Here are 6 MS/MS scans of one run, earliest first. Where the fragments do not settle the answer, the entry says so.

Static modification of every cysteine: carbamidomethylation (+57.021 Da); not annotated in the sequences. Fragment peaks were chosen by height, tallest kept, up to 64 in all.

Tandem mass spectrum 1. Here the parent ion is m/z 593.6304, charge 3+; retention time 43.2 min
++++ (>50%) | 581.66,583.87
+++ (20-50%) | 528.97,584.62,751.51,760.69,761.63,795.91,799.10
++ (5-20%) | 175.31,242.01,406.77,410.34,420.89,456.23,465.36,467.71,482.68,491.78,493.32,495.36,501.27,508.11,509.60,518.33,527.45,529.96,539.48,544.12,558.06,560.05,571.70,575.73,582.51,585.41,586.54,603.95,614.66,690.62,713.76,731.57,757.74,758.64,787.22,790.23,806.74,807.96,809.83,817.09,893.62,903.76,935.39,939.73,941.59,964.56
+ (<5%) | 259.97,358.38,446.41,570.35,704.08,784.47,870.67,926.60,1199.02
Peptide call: STAPDFASVAAACNVAVK
Conf.: 70%
Peak labels:
y16 2+: 795.91
y15 2+: 760.69
b17 2+: 817.09
y6 or b7: 690.62
y9: 903.76
b16-H2O 2+: 758.64
y16-H2O 2+: 787.22

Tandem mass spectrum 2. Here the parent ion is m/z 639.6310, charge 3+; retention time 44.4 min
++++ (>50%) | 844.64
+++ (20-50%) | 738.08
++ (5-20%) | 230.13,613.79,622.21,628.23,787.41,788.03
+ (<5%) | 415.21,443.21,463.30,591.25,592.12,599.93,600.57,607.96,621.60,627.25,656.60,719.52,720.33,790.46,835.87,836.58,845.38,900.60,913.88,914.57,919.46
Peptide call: TQNVYELQEAGAQGVCK + a sodium ion in place of a proton (+21.982 Da) (site open)
Conf.: 90%
Peak labels:
y15 2+: 844.64
y13 2+: 738.08
y14 2+: 787.41
b11 2+: 628.23
b2: 230.13
y7: 719.52
y11 2+: 592.12
y12 2+: 656.60
b4: 443.21
b10 2+: 599.93
y5: 591.25
y7 13C: 720.33
y8: 790.46

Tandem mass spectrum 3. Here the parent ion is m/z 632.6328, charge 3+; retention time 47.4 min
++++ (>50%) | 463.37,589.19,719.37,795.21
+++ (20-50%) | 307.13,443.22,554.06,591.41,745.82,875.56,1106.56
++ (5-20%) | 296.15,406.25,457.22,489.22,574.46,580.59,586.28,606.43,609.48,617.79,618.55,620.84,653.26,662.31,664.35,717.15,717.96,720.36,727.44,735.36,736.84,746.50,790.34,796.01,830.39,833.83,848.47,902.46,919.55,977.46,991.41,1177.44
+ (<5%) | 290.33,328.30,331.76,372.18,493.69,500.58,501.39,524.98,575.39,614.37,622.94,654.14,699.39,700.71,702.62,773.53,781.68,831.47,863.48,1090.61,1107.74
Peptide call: TQNVYELQ(deam)EAGAQGVCK
Conf.: 99%
Peak labels:
y7: 719.37
y4: 463.37
b15 2+: 795.21
b10 2+: 589.19
b16 2+: 875.56
b9: 1106.56
b4: 443.22
y5: 591.41
y2: 307.13
b9 2+: 554.06
b14 2+: 745.82
b12 2+: 653.26
b8: 977.46
b11 2+: 617.79
b6: 735.36
b7: 848.47
b5: 606.43
y6: 662.31
b7-H2O: 830.39
y13 2+: 727.44
y7 13C: 720.36
b8 2+: 489.22
b10: 1177.44
y3: 406.25
y8: 790.34
y15 2+: 833.83
y9: 919.55
b14-H2O 2+: 736.84
y9-NH3: 902.46
y5 2+: 296.15
b9 13C: 1107.74
y6 2+: 331.76
y10 2+: 524.98

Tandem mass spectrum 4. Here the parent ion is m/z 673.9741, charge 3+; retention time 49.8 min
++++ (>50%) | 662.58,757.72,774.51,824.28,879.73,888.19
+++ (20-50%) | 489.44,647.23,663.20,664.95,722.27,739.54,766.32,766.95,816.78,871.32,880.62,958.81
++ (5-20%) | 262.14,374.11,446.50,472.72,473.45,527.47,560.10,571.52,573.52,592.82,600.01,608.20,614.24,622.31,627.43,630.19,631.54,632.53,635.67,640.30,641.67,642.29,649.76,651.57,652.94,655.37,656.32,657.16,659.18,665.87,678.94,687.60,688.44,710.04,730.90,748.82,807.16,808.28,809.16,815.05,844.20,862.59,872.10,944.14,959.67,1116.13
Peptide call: NM(ox)QVASFTYSHMMSLTR
Conf.: 35%
Next best: NMQVASFTYSHM(ox)MSLTR, probability 10%; NMQVASFTYSHMM(ox)SLTR, probability 5%
Positional isomers that this scan does not fully resolve.
Peak labels, taking the likeliest candidate:
y15 2+: 879.73
y13 2+: 766.32
b4: 489.44
b14 2+: 816.78
b6: 647.23
b6-NH3 or y16-H2O 3+: 630.19
b11 2+: 641.67
b5: 560.10
y11 2+: 687.60
b2: 262.14
y12 2+: 730.90
b10 2+: 573.52
y10 2+: 614.24

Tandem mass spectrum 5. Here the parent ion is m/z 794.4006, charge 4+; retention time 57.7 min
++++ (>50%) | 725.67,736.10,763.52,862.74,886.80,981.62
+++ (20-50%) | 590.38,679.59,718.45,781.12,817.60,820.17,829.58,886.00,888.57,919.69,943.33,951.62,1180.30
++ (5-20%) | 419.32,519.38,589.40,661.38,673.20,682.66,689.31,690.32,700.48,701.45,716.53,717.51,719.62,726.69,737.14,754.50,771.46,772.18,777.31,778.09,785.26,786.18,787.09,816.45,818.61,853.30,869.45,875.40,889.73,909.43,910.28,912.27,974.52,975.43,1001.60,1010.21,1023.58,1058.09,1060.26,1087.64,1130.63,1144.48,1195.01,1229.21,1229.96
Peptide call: YCVEHPNCPAELVKPIHELAVQAVAN(deam)SK
Conf.: 55%
Next best: YCVEHPNCPAELVKPIHELAVQ(deam)AVANSK, probability 35%
Positional isomers that this scan does not fully resolve.
Peak labels, taking the likeliest candidate:
b18 3+: 725.67
b22 3+: 862.74
b12 2+: 736.10
y9: 888.57
b21 3+: 820.17
y8: 817.60
y23 3+: 829.58
y7: 718.45
b11 2+: 679.59
y6: 590.38
y16 2+: 853.30
y10: 1001.60
b5: 689.31
b21 2+: 1229.21
y20 2+: 1058.09
y11: 1130.63
y9 13C: 889.73
y7 13C: 719.62
a5: 661.38
y5: 519.38
b18 2+: 1087.64
y8 13C: 818.61
b19 2+: 1144.48

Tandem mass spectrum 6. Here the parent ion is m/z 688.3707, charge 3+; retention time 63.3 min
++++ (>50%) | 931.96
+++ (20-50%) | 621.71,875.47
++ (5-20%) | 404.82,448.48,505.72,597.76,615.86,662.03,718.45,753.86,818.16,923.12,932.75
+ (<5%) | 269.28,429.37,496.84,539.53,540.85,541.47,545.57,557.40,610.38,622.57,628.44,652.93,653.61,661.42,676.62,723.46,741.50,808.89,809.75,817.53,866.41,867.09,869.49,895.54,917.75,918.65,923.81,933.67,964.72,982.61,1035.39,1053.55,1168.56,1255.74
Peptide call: SIIDQALQLAN(deam)SPSAHALGR
Conf.: 98%
Peak labels:
y18 2+: 931.96
y17 2+: 875.47
y18 3+: 621.71
y14 2+: 718.45
y15 2+: 753.86
y16 2+: 818.16
y9 2+: 448.48
y13 2+: 662.03
y10 2+: 505.72
y12 2+: 597.76
y8 2+: 404.82
y18-H2O 2+: 923.12
y11 2+: 541.47
y13-H2O 2+: 652.93
b6-H2O: 610.38
b10: 1053.55
y9: 895.54
b12: 1255.74

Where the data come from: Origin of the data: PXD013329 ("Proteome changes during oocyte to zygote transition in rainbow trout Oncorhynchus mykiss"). The sample comes from Oncorhynchus mykiss. Eggs bead-pulverized in 1% SDS; 100 µg protein run briefly into SDS-PAGE, lanes cut, reduced, alkylated, trypsin in-gel digested; nanoLC C18 60 min gradient, Orbitrap top-4 data-dependent acquisition. The sample: material: egg; extract: 1% SDS lysate, in-gel trypsin digest. The digestion used trypsin. Note that the data were acquired on LTQ Orbitrap Elite with CID fragmentation. Fragments were measured at unit resolution, so match them within 0.5 m/z.